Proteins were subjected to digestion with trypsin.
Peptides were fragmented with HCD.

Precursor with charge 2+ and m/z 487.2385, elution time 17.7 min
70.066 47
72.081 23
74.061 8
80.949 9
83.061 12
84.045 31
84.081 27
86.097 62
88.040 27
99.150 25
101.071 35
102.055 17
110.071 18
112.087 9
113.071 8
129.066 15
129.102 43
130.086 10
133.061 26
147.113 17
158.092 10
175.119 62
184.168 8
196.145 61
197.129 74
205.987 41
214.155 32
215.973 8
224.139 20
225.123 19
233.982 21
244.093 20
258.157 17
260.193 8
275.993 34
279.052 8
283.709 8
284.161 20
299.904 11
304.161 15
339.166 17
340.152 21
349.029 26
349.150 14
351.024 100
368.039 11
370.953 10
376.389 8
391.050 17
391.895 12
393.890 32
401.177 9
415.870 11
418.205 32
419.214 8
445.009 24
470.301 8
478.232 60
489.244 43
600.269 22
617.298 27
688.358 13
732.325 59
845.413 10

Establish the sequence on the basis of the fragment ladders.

Precursor neutral mass is 972.462 Da (m/z 487.2385, charge state 2+).

y series (read from the C-terminus; start 19.018, water plus a proton):
y1 175.119: +156.101 = R
y2 304.161: +129.042 = E
y3 418.205: +114.044 = N
y4 489.244: +71.039 = A
y5 617.298: +128.054 = Q
y6 732.325: +115.027 = D
y7 845.413: +113.088 = L/I
The whole peptide (MH+) lies 128.06 above the last y ion, matching Q

The spectrum matches QLDQANER, whose calculated mass is 972.462 Da. The masses do not tell L from I, so that choice is not read from the ladders.

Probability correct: 99%
Matched peaks: y1 = 175.119; y2 = 304.161; y3 = 418.205; y4 = 489.244; y5 = 617.298; y6 = 732.325; y7 = 845.413; y1-NH3 = 158.092; y3-NH3 = 401.177; y5-NH3 = 600.269; b2-H2O = 224.139; b2-NH3 = 225.123; b3-H2O = 339.166; b3-NH3 = 340.152; a1 = 101.071; a2 = 214.155; prec-H2O²⁺ = 478.232; E-H2O immonium = 84.045; L/I immonium = 86.097; D immonium = 88.040; E immonium = 102.055; R-NH3 immonium = 112.087